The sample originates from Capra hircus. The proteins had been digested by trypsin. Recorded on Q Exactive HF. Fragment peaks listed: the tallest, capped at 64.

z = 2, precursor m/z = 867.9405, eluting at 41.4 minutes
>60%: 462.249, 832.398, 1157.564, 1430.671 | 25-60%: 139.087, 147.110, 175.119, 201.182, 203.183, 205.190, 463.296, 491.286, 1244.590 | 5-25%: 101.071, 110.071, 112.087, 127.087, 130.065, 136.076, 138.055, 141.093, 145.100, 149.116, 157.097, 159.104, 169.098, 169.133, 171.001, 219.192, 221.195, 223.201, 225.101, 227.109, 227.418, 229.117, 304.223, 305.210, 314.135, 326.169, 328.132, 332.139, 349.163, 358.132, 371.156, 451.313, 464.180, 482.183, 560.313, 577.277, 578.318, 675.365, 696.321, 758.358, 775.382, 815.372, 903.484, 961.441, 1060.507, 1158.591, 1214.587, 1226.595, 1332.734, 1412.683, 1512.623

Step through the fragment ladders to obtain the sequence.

The precursor has m/z 867.9405 and charge 2+, which gives a neutral mass of 1733.866 Da.

y series, reading in from the C-terminus, initial value water plus a proton (19.018):
y1 175.119: +156.101 = R
y? 349.163: +174.044 = a gap, left open
y? 462.249: +113.086 = L/I
y? 577.277: +115.028 = D
y? 775.382: +198.105 = a mass that would fit P + T
y? 832.398: +57.016 = G
y? 961.441: +129.043 = E
y? 1060.507: +99.066 = V
y? 1157.564: +97.057 = P
y? 1244.590: +87.026 = S
Interval from the last y ion to the full peptide (MH+): 490.28 = W with the terminal +304.21

With a proton (1.007) as the starting point, the b ladder from the N-terminus reads:
b1 491.286: +490.279 = W with the terminal +304.21
b2 578.318: +87.032 = S
b3 675.365: +97.047 = P
b5 903.484: +228.119 = a mass that would fit D + L/I, or E + V
b? 1158.591: +255.107 = a gap, left open

From these steps alone: (itraq8)-WSPVEG<198.105>DL<174.044>R. Leu and Ile weigh the same, so both are written L.

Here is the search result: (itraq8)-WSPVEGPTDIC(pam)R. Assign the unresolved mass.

198.105: PT, 198.100 by calculation
174.044: C(pam), 174.046 by calculation
Total: 1733.871 Da calculated, 1733.866 Da from the precursor.

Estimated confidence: 0.90
Identified fragments: immonium R-17 112.09 | y1 175.12 | VE internal 229.12 | tag ion 305.21 | PTD internal 314.14 | PVE internal 326.17 | y2-17 332.14 | y2 349.16 | GPTD internal 371.16 | y3 462.25 | a1 463.30 | b1 491.29 | b2-18 560.31 | y4 577.28 | b2 578.32 | b3 675.37 | y6-17 758.36 | y6 775.38 | y7-17 815.37 | y7 832.40 | b5 903.48 | y8 961.44 | y9 1060.51 | y10 1157.56 | b8 1158.59 | y11-18 1226.60 | y11 1244.59